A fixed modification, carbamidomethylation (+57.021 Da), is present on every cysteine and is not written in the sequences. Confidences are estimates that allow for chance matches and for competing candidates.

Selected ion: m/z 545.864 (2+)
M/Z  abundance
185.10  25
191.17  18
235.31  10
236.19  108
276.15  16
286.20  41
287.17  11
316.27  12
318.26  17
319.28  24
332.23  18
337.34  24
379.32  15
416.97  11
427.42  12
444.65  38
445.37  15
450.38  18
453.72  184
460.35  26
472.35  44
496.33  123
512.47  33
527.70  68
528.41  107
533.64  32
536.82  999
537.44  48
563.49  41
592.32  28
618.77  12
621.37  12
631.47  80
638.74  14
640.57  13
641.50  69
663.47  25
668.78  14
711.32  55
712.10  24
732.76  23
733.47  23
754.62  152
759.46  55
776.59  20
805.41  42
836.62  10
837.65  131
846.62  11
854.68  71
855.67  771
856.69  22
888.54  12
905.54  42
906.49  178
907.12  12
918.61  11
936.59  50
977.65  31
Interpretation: VK(+8)TLLPLYK(+8), probability 99%
PTMs: a heavy SILAC label on K2 and a heavy SILAC label on K9
Explained intensity: 64%
Bond coverage: 7 of 8
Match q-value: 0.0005
Source protein: 5-methyltetrahydropteroyltriglutamate--homocysteine methyltransferase (metE, A6QE38)
Residues: 176-184
Taxon: Staphylococcus aureus
Stretches of unproven order: P6-L7
What each peak is: y2 at 318.26, y4 at 528.41, y5 at 641.50, y6 at 754.62, y7 at 855.67, y8++ at 496.33, b2 at 236.19, b3 at 337.34, b4 at 450.38, b5 at 563.49, b8 at 936.59, y7-H2O at 837.65, b3-H2O at 319.28, precursor-H2O++ at 536.82, y7 isotope at 856.69

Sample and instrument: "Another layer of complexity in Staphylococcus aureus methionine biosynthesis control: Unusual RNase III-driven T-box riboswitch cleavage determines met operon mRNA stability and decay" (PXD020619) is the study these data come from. The sample material stems from Staphylococcus aureus subsp. aureus str. Newman. Sample details: strain: Newman; material: cells; medium: chemically defined medium without methionine; treatment: methionine addition after methionine deprivation; dose: 10 mM methionine. Proteolysis: trypsin. The fragment scans are low resolution (about ±0.5 m/z).